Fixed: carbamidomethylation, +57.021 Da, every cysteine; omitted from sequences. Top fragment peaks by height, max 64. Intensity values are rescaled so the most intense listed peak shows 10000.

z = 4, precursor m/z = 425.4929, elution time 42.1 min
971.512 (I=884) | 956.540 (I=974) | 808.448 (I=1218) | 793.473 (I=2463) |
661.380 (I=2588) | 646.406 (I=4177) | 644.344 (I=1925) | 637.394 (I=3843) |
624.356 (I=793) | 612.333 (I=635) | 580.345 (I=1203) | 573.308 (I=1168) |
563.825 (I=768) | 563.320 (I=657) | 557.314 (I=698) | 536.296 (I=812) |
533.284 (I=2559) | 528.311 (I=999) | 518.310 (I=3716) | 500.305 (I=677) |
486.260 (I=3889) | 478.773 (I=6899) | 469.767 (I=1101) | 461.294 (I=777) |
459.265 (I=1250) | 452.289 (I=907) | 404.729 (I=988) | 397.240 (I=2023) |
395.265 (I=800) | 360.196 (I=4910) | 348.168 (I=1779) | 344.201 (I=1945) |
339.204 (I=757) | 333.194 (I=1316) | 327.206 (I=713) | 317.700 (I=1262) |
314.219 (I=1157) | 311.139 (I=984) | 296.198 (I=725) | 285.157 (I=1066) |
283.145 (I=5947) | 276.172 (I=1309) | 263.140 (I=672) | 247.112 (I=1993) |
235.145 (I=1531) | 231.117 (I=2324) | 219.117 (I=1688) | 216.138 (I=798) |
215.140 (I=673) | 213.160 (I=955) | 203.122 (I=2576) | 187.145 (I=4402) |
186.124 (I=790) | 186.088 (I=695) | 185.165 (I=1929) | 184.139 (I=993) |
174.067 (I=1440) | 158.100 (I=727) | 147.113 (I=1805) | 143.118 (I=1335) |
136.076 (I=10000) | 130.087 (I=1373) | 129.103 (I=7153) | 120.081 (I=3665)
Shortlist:
- M[+15.9949]VLVNAVYFKGKWK 0.99
Formula: C82H127N19O18S
Theoretical neutral mass: 1697.9327 Da
Source protein: Plasminogen activator inhibitor 2 (SERPINB2, P05120)
Position in protein: 196-209
Order not fixed by the main ion series: M1-V2, G11-K12
Annotated peaks: 136.08: Y immonium, 129.10: y1-H2O+, 478.77: y7++, 283.15: internal YF-CO, 360.20: b3+, 646.41: y5+, 518.31: y4+, 120.08: F immonium, 793.47: y6+, 397.24: y6++, 247.11: b2+, 185.17: internal VL-CO, 644.34: b6+, 147.11: y1+, 219.12: a2+, 235.15: internal VY-CO, 130.09: y1-NH3+, 333.19: y2+, 276.17: internal FK, 459.27: b4+, 580.35: b6-CH4SO+, 573.31: b5+, 314.22: internal KGK, 285.16: internal VNA, 528.31: y8++, 311.14: internal YF, 956.54: y7+, 213.16: internal VL, 395.27: b4-CH4SO+, 216.14: y5+++, 186.12: internal KG, 563.83: y9++, 296.20: b3-CH4SO+, 327.21: internal LVN, 186.09: internal NA, 263.14: internal VY, 612.33: y10-NH3++

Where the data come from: Organism(s): Homo sapiens. The protease here was trypsin. Tandem mass spectra were obtained by HCD.